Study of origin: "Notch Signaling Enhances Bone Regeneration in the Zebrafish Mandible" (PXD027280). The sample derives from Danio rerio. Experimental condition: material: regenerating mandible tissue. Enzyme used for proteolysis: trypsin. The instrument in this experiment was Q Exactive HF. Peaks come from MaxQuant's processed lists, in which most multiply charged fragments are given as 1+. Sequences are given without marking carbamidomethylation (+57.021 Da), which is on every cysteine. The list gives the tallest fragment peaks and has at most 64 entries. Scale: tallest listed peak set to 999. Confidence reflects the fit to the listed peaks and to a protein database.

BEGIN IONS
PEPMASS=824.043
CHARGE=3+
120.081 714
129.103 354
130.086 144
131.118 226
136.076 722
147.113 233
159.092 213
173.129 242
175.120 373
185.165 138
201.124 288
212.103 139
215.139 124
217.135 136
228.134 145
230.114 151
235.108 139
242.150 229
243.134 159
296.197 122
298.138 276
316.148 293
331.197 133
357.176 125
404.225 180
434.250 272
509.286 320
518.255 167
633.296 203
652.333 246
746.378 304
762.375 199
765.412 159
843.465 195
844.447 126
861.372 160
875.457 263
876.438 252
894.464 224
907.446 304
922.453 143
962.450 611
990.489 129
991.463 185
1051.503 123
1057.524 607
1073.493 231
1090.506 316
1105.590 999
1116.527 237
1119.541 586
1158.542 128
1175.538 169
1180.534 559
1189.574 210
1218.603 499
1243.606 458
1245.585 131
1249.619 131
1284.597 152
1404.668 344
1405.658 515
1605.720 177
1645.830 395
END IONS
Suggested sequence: LSLFDSNEDGFESYEDLPQHK
Confidence: 0.90
Molecular formula: C109H156N26O40; Matched intensity: 20%; Cleavages seen: 5 of 20; Species: Danio rerio; Observed mass: 2469.107 Da
Fragment assignments:
147.113	y1
509.286	y4
1116.527	y9
1245.585	y10
201.124	b2
129.103	y1-H2O
130.086	y1-NH3
296.197	b3-H2O
173.129	a2
120.081	Imm-F
136.076	Imm-Y